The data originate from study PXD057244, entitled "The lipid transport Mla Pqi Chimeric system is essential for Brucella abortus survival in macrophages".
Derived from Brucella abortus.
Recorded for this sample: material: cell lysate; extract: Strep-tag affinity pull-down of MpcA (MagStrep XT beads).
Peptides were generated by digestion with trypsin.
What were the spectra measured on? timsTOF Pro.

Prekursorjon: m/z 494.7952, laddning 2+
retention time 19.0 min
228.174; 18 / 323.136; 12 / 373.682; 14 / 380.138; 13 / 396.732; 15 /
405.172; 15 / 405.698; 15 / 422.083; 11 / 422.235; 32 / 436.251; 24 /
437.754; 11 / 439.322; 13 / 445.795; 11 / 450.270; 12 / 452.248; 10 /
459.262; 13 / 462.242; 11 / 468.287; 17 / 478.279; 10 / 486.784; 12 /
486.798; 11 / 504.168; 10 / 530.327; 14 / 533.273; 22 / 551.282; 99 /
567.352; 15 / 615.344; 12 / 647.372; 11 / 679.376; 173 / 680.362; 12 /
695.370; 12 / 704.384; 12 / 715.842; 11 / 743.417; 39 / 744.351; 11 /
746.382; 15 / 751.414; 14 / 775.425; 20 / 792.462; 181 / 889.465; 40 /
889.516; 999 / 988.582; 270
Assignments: y4 422.235, y5 +E 551.282, y6 +K 679.376, y7 +L 792.462, y7(2+) 396.732, y8 +P 889.516, b5 567.352, y5-H2O 533.273, y7-NH3 775.425, y8-H2O(2+) 436.251, p 988.582
Proposed peptide: VPLKEFGAK
ID confidence: 99%
Chemical formula: C47H77N11O12
Calculated monoisotopic mass: 987.5753 Da
Precursor error: +0.5 ppm
Protein: 30S ribosomal protein S1 (rpsA, Q57FY6)
Location: 54-62
Order not fixed by the main ion series: F6-K9